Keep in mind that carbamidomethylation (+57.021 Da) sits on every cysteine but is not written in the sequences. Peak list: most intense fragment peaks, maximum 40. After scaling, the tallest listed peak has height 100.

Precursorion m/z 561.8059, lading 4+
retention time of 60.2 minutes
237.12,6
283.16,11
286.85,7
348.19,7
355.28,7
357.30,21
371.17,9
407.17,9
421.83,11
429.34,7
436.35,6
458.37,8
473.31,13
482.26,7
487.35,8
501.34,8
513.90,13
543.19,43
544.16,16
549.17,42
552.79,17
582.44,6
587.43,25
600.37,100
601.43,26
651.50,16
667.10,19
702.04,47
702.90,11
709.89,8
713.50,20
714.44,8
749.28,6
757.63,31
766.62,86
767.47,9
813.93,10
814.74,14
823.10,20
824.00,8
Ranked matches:
1. VKTTGIIETQFSFKDLNFR (almost certain, 99%)
Modifications: none; Precursor error: -0.2 ppm; Bond coverage: 9 of 18; Residues whose order the peaks leave open: V1-G5, S12-D15, N17-R19
Peak assignments:
y(3)+ 436.35
y(4)+ 549.17
y(8)++ 513.90
y(9)++ 587.43
y(10)++ 651.50
y(11)++ 702.04
y(12)++ 766.62
y(13)++ 823.10
b(5)+ 487.35
b(6)+ 600.37
b(7)+ 713.50
b(7)++ 357.30
b(8)++ 421.83
b(6)-H2O+ 582.44
b(6)+ isotope 601.43
b(7)+ isotope 714.44

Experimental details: Source organism: Rattus norvegicus. The digestion used trypsin. The instrument was LTQ Orbitrap Velos. Fragment masses are of low resolution, good to about 0.5 m/z.